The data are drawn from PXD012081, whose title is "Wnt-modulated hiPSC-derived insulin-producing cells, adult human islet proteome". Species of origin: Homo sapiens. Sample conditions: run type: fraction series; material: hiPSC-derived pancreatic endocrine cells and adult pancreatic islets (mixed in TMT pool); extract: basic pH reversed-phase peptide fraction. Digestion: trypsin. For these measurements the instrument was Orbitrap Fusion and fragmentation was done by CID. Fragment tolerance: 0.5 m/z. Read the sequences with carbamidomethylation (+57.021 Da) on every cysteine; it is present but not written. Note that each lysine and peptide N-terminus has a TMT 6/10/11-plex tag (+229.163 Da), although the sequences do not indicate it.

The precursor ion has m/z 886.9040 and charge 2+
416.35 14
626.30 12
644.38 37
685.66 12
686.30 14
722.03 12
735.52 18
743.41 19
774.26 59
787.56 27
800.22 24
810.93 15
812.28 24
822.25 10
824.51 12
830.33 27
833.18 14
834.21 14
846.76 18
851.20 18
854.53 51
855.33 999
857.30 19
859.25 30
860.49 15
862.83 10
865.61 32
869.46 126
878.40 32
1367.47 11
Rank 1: LQEM[+15.9949]MATMCQER
Confidence: 30%
Other possibilities: LQEMM[+15.9949]ATMCQER [25%]
The site of the modification is ambiguous.
Precursor neutral mass: 1771.793 Da
Assignments (top candidate): none